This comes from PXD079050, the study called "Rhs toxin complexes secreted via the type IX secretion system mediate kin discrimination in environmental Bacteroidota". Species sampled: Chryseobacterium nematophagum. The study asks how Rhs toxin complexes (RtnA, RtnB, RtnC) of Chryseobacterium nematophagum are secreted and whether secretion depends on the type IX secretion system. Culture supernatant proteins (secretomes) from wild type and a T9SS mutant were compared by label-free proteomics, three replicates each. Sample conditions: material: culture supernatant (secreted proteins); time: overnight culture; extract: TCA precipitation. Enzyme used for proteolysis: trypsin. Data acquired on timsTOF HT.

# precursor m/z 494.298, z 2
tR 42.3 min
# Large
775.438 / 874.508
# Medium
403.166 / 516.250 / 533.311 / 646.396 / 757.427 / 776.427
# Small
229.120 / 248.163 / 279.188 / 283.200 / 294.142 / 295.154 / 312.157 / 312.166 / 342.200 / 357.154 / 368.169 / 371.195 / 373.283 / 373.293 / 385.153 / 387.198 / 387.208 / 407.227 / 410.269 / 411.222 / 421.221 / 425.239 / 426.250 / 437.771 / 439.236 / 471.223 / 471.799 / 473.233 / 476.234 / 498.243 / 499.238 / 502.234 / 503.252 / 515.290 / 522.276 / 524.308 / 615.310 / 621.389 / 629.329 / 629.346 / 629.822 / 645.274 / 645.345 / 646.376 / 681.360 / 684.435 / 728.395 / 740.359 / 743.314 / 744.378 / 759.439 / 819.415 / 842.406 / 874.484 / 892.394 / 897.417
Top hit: IVEIC[+57.0215]ILK, 99%
Calculated monoisotopic mass: 986.5834 Da
Share of listed intensity explained: 72%
Bonds covered: 6 of 7
Marked peaks: y3 (373.283) | y4 (533.311) | y5 (646.396) | y6 (775.438) | y7 (874.508) | b3 (342.200) | b5 (615.310) | b6 (728.395) | y6-H2O (757.427) | internal VE (229.120) | internal EIC[+57.0215]-H2O (385.153) | internal IC[+57.0215]I (387.208) | internal EIC[+57.0215] (403.166) | internal VEIC[+57.0215] (502.234) | internal EIC[+57.0215]I (516.250)